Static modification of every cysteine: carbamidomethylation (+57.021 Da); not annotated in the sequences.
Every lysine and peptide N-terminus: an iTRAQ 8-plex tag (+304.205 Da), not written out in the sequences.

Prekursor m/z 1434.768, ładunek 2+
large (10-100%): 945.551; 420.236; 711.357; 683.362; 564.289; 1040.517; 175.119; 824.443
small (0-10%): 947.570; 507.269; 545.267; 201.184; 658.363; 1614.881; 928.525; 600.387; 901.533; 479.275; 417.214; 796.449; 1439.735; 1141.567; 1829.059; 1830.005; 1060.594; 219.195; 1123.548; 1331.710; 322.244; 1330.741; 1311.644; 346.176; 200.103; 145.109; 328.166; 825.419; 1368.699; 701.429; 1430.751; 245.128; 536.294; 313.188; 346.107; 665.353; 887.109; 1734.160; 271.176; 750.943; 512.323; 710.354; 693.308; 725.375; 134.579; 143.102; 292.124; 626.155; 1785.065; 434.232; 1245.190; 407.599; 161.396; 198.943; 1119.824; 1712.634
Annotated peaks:
175.119	y1 +R
600.387	y5
701.429	y6 +T
945.551	y8 +PF
1060.594	y9 +D
1614.881	y16
420.236	b1 +D
507.269	b2 +S
564.289	b3 +G
711.357	b4 +F
824.443	b5 +L
1040.517	b7 +TD
1141.567	b8 +T
1368.699	b11 +LGG
1439.735	b12 +A
271.176	y2-NH3
512.323	y4-NH3
928.525	y8-NH3
1123.548	b8-H2O
479.275	a2
536.294	a3
683.362	a4
796.449	a5
200.103	AQ internal
245.128	PF internal
313.188	AQL internal
328.166	PFT-H2O internal
346.176	PFT internal
417.214	PFTA internal
Suggested sequence: DSGFLTDTLGGAVAQADPFTAQLLR
Probability: 90%
Modified residues: only the fixed ones; Molecular formula: C120[13C]7H202N33[15N]O41; Theoretical neutral mass: 2867.4972 Da; Species: Phaeodactylum tricornutum

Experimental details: The sample originates from Phaeodactylum tricornutum. The sample: material: cells. Cleavage enzyme: trypsin. Instrument = LTQ Orbitrap Velos.